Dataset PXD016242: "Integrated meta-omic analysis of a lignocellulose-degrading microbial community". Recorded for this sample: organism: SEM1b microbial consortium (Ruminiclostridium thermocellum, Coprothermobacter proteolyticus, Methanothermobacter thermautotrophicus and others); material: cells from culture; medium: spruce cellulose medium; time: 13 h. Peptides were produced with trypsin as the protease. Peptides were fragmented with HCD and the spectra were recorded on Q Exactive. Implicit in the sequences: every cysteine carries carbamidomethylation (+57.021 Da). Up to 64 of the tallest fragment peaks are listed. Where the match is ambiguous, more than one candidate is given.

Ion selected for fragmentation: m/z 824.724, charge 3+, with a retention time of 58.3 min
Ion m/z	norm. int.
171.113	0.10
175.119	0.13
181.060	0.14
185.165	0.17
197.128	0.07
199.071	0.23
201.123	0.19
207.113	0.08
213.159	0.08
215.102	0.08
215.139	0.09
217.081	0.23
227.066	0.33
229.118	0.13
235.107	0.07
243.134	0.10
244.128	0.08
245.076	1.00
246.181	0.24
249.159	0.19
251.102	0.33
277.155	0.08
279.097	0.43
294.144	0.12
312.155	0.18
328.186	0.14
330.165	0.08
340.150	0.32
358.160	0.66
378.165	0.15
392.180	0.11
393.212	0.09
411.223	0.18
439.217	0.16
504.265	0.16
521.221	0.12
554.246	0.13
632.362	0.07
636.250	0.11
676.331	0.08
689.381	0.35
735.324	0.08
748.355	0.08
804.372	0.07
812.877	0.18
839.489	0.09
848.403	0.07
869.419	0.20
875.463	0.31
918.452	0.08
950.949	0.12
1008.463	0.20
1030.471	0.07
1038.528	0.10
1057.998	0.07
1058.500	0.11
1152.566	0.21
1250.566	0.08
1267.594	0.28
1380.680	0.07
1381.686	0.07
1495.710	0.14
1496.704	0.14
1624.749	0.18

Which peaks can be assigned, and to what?
y2 +VK 246.181, y4 +EE 504.265, y5 +K 632.362, y6 +G 689.381, y7 +W 875.463, y8 +Y 1038.528, y9 +N 1152.566, y10 +D 1267.594, y11 +I 1380.680, y12 +D 1495.710, y12^2 748.355, y13 +E 1624.749, y13^2 812.877, y14^2 +I 869.419, y15^2 +Y 950.949, y16^2 +D 1008.463, y17^2 +V 1057.998, b2 +ED 245.076, b3 +L 358.160, b6 +VDY 735.324, b7 +I 848.403, y10-NH3 1250.566, b2-H2O 227.066, b3-H2O 340.150, b4-H2O 439.217, b5-H2O 554.246, a2 217.081, a3 330.165, int(LV-CO) 185.165, int(DL-CO) 201.123, int(LV) 213.159, int(VD) 215.102, int(IE-CO) 215.139, int(DL) 229.118, int(IE) 243.134, int(YI-CO) 249.159, int(DY-CO) 251.102, int(YI) 277.155, int(DY) 279.097, int(DLV) 328.186, int(VDY) 378.165, int(DYI) 392.180, int(DYIE) 521.221, y17^2 M+1 1058.500, y11 M+1 1381.686, y12 M+1 1496.704

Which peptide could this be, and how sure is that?
EDLVDYIEDIDNYWGKEEVK
Reliability: 99%

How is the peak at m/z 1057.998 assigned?
m/z 1057.998 represents y17^2, namely the last 17 residues (VDYIEDIDNYWGKEEVK), charge 2+.

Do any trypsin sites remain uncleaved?
Cleavage was missed after K16, for a total of 1.

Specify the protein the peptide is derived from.
DUF1911 domain-containing protein (Cthe_1196, A3DEP9, Acetivibrio thermocellus), residues 354 to 373 (other genes whose proteins hold it: 2).

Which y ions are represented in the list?
y2, y4, y5, y6, y7, y8, y9, y10, y11, y12, y13, y14, y15, y16 and y17.